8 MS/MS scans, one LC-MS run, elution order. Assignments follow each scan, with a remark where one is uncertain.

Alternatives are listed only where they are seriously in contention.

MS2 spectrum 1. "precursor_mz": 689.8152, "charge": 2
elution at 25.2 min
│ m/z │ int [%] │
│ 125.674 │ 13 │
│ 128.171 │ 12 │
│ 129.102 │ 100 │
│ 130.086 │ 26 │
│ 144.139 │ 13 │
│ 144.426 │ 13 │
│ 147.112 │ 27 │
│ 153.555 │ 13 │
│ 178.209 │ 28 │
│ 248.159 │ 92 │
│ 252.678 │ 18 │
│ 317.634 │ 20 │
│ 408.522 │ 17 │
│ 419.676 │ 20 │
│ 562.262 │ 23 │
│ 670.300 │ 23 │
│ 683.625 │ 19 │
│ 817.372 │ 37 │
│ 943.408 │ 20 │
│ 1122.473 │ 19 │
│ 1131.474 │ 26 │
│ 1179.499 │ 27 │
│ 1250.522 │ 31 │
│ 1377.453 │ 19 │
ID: KAGSW(diox)FSYGDTK (fairly high)
PTMs: dioxidation on W5 | Explained intensity: 66% | Backbone bonds with an ion: 7 of 11 | Protein: Protein RecA (recA, A5FLA2) | Residues: 288-299 | Order not fixed by the main ion series: S4-W5, S7-D10
Peak labels: y1+ = 147.112, y2+ = 248.159, y6+ = 670.300, y7+ = 817.372, y9+ = 1122.473, y10+ = 1179.499, y11+ = 1250.522, b5+ = 562.262, b10+ = 1131.474, y1-H2O+ = 129.102, y1-NH3+ = 130.086

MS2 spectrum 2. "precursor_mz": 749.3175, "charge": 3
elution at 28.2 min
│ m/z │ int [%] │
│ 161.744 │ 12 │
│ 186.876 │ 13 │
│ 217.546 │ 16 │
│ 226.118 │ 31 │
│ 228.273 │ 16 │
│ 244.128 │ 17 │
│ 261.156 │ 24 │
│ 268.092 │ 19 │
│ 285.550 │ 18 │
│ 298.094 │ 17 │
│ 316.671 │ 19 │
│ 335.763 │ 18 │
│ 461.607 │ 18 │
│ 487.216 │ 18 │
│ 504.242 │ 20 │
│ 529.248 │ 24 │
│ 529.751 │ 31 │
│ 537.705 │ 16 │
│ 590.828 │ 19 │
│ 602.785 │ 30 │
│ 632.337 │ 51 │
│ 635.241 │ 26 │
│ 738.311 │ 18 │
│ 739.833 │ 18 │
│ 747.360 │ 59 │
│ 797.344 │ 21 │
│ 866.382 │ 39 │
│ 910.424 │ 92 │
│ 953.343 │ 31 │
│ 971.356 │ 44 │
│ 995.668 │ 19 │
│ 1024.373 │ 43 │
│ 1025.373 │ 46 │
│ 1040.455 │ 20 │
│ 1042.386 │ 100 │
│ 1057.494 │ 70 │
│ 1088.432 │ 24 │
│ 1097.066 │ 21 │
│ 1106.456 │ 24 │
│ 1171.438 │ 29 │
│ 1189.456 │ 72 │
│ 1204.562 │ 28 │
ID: (ac)-ENETHC(cam)TGAFFYDKNENK (medium)
Peak labels: y2+ = 261.156, y4+ = 504.242, y5+ = 632.337, y5++ = 316.671, y6+ = 747.360, y7+ = 910.424, y8+ = 1057.494, y8++ = 529.248, y9+ = 1204.562, y9++ = 602.785, y13++ = 797.344, b8+ = 971.356, b9+ = 1042.386, b10+ = 1189.456, y2-NH3+ = 244.128, y4-NH3+ = 487.216, y8-NH3+ = 1040.455, b2-H2O+ = 268.092, b5-H2O+ = 635.241, b8-H2O+ = 953.343, b9-H2O+ = 1024.373, b9-NH3+ = 1025.373, b10-H2O+ = 1171.438, internal HC(cam) = 298.094, y8++ M+1 = 529.751

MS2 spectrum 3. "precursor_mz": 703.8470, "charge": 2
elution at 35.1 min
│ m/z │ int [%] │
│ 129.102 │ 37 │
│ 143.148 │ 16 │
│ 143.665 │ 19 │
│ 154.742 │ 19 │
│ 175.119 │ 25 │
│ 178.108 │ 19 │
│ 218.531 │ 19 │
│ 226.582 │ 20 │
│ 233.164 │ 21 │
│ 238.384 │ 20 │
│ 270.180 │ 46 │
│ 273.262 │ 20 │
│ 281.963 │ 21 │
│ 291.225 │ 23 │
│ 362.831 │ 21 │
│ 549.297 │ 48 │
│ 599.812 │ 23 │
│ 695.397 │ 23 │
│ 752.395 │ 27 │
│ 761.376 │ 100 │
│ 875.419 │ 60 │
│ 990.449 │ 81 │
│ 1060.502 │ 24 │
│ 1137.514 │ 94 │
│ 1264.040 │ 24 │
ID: GLVFDNPN(deam)SSTVR (high)
PTMs: deamidation on N8 | Explained intensity: 54% | Backbone bonds with an ion: 6 of 12 | Protein: ABC-type phosphate transport system periplasmic component-like protein (Fjoh_0489, A5FMP0) | Residues: 151-163 | Order not fixed by the main ion series: G1-V3, P7-N8, S9-V12
Peak labels: y1+ = 175.119, y5+ = 549.297, y7+ = 761.376, y8+ = 875.419, y9+ = 990.449, y10+ = 1137.514, b3+ = 270.180

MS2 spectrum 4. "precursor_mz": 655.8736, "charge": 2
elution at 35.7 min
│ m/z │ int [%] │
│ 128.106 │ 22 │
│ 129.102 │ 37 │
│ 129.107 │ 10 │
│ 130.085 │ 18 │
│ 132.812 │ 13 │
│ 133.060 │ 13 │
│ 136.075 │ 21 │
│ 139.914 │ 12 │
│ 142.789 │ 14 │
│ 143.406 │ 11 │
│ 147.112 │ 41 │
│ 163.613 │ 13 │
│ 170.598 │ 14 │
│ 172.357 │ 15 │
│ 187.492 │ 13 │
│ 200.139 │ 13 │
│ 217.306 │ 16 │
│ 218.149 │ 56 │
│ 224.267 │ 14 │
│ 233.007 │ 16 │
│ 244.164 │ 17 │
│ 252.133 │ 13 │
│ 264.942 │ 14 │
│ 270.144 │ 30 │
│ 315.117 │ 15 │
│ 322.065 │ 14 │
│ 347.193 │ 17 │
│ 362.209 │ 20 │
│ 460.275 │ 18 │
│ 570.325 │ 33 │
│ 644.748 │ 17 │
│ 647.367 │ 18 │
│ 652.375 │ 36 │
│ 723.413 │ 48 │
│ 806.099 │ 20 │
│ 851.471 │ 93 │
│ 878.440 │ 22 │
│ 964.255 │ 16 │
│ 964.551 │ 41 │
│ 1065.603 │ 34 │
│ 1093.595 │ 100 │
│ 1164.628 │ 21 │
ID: (+26)-NRELLAQLEAK (low)
Peak labels: y1+ = 147.112, y2+ = 218.149, y3+ = 347.193, y4+ = 460.275, b5+ = 652.375, b6+ = 723.413, b6++ = 362.209, b7+ = 851.471, b8+ = 964.551, b9+ = 1093.595, b10+ = 1164.628, y1-H2O+ = 129.102, y1-NH3+ = 130.085, y2-H2O+ = 200.139, y5-H2O+ = 570.325, a9+ = 1065.603, prec-NH3++ = 647.367

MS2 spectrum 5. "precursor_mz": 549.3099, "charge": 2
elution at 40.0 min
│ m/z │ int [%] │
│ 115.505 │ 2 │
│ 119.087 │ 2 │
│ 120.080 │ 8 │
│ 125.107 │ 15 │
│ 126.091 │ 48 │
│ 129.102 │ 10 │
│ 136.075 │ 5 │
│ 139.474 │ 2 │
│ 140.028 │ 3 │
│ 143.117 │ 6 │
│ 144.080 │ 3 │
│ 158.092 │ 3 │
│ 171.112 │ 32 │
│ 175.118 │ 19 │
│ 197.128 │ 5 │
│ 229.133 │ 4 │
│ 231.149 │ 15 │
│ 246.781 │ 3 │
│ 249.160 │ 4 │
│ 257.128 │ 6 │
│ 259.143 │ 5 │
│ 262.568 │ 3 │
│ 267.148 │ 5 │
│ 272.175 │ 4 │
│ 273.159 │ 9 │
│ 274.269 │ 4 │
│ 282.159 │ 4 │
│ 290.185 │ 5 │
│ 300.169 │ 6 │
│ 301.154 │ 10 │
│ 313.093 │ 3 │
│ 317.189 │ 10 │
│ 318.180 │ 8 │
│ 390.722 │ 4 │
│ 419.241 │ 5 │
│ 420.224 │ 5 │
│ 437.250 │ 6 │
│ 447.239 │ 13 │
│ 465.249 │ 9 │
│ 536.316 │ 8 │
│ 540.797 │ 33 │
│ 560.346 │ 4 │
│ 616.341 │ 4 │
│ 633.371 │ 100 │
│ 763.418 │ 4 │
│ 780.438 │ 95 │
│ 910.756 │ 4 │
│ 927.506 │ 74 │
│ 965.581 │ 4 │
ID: (ac)-KFFPVYVR (fairly high)
PTMs: acetylation on the N-terminus | Explained intensity: 74% | Backbone bonds with an ion: 6 of 7 | Protein: Cytochrome c, class I (Fjoh_2538, A5FGW1) | Residues: 3-10 | Order not fixed by the main ion series: Y6-V7
Peak labels: y1+ = 175.118, y3+ = 437.250, y4+ = 536.316, y5+ = 633.371, y5++ = 317.189, y6+ = 780.438, y6++ = 390.722, y7+ = 927.506, b1+ = 171.112, b2+ = 318.180, b3+ = 465.249, y1-NH3+ = 158.092, y3-H2O+ = 419.241, y3-NH3+ = 420.224, y5-NH3+ = 616.341, y6-NH3+ = 763.418, b2-H2O+ = 300.169, b2-NH3+ = 301.154, b3-H2O+ = 447.239, a1+ = 143.117, a2+ = 290.185, prec-NH3++ = 540.797, internal PV = 197.128, imm(F) = 120.080, imm(Y) = 136.075

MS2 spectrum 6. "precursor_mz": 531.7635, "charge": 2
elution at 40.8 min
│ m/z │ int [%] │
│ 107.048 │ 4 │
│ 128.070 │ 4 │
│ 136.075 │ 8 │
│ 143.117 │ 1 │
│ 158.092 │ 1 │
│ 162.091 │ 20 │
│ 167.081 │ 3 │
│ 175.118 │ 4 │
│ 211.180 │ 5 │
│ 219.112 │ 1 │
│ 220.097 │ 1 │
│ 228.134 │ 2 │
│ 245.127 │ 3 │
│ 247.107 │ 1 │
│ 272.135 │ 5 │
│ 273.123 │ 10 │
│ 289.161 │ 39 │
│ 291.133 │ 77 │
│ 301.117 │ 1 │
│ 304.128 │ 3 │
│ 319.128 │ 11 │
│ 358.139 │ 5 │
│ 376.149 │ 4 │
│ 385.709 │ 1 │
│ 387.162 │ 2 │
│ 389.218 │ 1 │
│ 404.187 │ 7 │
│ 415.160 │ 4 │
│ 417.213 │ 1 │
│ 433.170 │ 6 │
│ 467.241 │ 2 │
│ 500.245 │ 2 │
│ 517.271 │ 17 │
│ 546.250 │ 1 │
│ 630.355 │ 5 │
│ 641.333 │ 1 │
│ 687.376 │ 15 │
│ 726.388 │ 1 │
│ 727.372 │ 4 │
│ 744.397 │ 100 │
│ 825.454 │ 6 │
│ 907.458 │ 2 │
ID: (+26)-EYGGLLDNR (medium)
Peak labels: y1+ = 175.118, y2+ = 289.161, y3+ = 404.187, y4+ = 517.271, y5+ = 630.355, y6+ = 687.376, y7+ = 744.397, y8+ = 907.458, b2+ = 319.128, b3+ = 376.149, b4+ = 433.170, b5+ = 546.250, y1-NH3+ = 158.092, y2-NH3+ = 272.135, y3-NH3+ = 387.162, y4-NH3+ = 500.245, y7-H2O+ = 726.388, y7-NH3+ = 727.372, b2-H2O+ = 301.117, b3-H2O+ = 358.139, b4-H2O+ = 415.160, b6-H2O+ = 641.333, a1+ = 128.070, a2+ = 291.133, internal GGL = 228.134, imm(Y) = 136.075

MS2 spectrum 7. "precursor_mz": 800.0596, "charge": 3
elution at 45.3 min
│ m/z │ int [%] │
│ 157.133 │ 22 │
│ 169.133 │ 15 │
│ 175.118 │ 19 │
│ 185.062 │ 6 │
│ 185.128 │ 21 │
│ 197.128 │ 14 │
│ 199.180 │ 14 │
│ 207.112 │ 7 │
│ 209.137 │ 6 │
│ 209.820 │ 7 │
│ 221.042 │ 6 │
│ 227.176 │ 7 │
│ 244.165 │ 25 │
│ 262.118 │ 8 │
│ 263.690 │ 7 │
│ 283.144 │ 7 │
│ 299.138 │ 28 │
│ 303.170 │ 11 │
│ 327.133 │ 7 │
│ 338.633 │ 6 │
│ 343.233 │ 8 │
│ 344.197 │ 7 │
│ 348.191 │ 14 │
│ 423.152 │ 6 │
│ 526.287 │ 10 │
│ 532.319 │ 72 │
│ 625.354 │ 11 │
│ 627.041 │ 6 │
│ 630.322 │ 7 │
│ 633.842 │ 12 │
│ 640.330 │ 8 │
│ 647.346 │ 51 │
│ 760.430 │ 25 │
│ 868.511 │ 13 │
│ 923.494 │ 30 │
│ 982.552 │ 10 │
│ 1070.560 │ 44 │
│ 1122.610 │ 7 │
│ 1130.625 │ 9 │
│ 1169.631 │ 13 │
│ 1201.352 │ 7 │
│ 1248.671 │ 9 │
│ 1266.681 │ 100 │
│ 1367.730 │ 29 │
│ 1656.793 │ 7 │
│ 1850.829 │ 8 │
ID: LAYYGSDNFTPVFYLN(deam)GATKR (high)
PTMs: deamidation on N16 | Explained intensity: 72% | Backbone bonds with an ion: 11 of 20 | Protein: SusC-like TonB-dependent receptor (Fjoh_1560, A5FJN2) | Residues: 480-500 | Order not fixed by the main ion series: L1-A2, Y4-F9, G17-K20
Peak labels: y1+ = 175.118, y5+ = 532.319, y6+ = 647.346, y7+ = 760.430, y8+ = 923.494, y9+ = 1070.560, y10+ = 1169.631, y11+ = 1266.681, y11++ = 633.842, y12+ = 1367.730, b2+ = 185.128, b3+ = 348.191, y6-NH3+ = 630.322, y11-H2O+ = 1248.671, a2+ = 157.133, internal PV-CO = 169.133, internal PV = 197.128, internal NF = 262.118, internal YY-CO = 299.138, internal YY = 327.133, internal PVF = 344.197, internal YGSD = 423.152

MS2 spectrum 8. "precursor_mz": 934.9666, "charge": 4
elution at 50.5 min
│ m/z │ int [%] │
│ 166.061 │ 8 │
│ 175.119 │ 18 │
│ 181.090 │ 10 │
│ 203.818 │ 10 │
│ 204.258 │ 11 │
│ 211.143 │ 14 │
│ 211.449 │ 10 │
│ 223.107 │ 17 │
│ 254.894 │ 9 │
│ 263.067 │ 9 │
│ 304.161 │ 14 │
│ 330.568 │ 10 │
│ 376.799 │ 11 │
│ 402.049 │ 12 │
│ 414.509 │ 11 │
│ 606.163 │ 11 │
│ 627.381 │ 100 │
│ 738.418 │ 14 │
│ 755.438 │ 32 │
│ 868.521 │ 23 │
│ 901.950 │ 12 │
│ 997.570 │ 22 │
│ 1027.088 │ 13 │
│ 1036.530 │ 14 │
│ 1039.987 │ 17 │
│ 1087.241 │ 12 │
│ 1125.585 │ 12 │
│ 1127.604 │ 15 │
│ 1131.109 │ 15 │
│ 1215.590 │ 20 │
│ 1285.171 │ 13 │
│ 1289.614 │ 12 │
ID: KYDFESINSYQTFAERVPIASYEELQPLIER as its M+1 isotope (low)
Peak labels: y1+ = 175.119, y2+ = 304.161, y5+ = 627.381, y6+ = 755.438, y7+ = 868.521, y8+ = 997.570, b17++ = 1039.987, y6-NH3+ = 738.418, b21-NH3++ = 1215.590, internal PI = 211.143

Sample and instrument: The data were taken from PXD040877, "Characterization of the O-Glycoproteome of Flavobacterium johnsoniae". The sample was taken from Flavobacterium johnsoniae UW101. Sample conditions: strain: UW101; extract: SDS-PAGE gel bands, trypsin digest. Protease for the digest: trypsin. What were the spectra measured on? Orbitrap Fusion Lumos.